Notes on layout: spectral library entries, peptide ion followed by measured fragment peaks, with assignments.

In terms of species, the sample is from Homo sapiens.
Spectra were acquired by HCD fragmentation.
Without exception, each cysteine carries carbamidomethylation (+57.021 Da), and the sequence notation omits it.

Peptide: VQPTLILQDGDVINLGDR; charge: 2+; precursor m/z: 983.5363
117.103 125
120.082 24
125.356 18
144.875 19
151.464 19
171.114 23 internal-LG
175.120 222 y1
181.098 131 internal-PT-18
190.585 26
199.109 140 internal-PT
200.140 34 a2
211.109 189 b2-17
213.161 33 internal-VI
228.136 481 b2
273.121 23 y2-17
294.183 380 internal-PTL-18
312.194 500 internal-PTL
347.169 179 y3
373.269 34
395.231 61
397.283 286
403.690 62
405.211 38
423.226 49
425.279 418 internal-PTLI
426.235 49 b4
460.252 111 y4
510.368 54
520.353 51
521.311 35 b5-18
536.311 51
538.365 179 internal-PTLIL
539.322 153 b5
553.340 38
574.300 274 y5
575.296 69
652.404 159 b6
666.422 157 internal-PTLILQ
687.382 177 y6
699.591 36
765.497 49 b7
781.448 135
786.453 221 y7
791.395 70
860.963 45 y16-18(2+)
861.471 135 y16-17(2+)
869.975 486 y16(2+)
870.477 573 y16(2+) 13C
904.473 59
924.996 125 y17-18(2+)
953.519 50
958.499 476 y9
988.463 63
1073.527 568 y10
1090.539 40
1183.571 50 y11-18
1184.565 210 y11-17
1191.596 57
1201.589 598 y11
1314.677 999 y12
1427.755 342 y13
1540.826 98 y14
1541.831 104 y14 13C
1738.953 343 y16
Probability correct: 0.99